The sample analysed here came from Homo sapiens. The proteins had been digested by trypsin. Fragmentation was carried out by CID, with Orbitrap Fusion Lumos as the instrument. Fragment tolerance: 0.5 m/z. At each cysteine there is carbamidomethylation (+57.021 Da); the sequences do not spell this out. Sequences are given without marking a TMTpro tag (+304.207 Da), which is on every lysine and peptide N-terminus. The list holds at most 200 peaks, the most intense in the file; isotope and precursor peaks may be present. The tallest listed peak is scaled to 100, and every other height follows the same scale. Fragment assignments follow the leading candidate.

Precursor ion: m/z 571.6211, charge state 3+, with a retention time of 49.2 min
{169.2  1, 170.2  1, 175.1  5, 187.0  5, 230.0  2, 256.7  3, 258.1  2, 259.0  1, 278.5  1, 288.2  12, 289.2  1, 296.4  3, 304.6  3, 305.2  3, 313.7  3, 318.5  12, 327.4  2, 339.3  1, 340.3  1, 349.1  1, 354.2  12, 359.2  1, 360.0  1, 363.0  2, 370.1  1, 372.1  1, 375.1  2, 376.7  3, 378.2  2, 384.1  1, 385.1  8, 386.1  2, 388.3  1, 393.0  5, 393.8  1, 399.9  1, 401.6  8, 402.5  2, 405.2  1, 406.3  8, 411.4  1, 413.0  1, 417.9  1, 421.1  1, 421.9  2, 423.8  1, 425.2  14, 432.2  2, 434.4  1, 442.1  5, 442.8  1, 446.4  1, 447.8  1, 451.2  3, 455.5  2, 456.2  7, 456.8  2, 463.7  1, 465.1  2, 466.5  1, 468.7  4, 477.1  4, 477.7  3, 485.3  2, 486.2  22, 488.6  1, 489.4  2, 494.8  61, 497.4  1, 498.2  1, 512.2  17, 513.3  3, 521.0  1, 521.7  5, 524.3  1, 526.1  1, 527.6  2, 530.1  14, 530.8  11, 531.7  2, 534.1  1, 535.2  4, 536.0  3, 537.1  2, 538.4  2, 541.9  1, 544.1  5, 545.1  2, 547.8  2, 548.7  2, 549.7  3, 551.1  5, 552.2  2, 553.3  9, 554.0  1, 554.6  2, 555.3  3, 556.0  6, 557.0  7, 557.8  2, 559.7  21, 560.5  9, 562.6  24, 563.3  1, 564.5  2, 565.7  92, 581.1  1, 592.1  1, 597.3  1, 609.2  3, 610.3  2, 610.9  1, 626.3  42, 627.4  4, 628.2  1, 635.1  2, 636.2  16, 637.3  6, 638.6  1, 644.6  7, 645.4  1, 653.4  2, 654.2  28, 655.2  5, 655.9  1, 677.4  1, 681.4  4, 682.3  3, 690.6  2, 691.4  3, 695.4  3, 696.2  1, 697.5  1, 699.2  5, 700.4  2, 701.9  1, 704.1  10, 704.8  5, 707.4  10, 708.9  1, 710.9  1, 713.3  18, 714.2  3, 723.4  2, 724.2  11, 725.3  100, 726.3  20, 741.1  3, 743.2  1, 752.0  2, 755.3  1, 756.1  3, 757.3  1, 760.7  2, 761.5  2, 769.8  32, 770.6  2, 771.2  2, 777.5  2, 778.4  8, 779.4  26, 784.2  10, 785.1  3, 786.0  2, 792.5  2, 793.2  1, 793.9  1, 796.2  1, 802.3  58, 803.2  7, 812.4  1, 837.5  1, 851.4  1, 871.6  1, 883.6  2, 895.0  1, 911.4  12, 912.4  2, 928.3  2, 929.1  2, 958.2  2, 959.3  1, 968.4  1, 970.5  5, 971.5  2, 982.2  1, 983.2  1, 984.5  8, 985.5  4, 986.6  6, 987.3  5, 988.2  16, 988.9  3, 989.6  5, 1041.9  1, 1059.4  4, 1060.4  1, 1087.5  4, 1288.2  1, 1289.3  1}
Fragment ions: 175.1 y1 +R | 288.2 y2 +L | 425.2 y3 +H | 512.2 y4 +S | 313.7 y5++ +N | 988.2 y7 +W[Oxidation]C | 494.8 y7++ | 1059.4 y8 +A | 530.1 y8++ | 406.3 b1 +T | 553.3 b2 +F | 725.3 b4 +TA | 1087.5 b6 +W[Oxidation]C | 713.3 b9++ +NSH | 769.8 b10++ +L | 707.4 b4-H2O | 354.2 y8+++ or b4-H2O++ | 385.1 y6-NH3++ or y6-H2O++ | 486.2 y7-NH3++ or y7-H2O++ | 626.3 y5 or a3 | 654.2 b3 or y10++ | 565.7 precursor-H2O+++ | 513.3 y4 13C | 726.3 b4 13C | 1060.4 y8 13C
Potential peptides: {"TFTAW[Oxidation]CNSHLR": "35%", "none of these": "65%"}
Observed mass: 1711.841 Da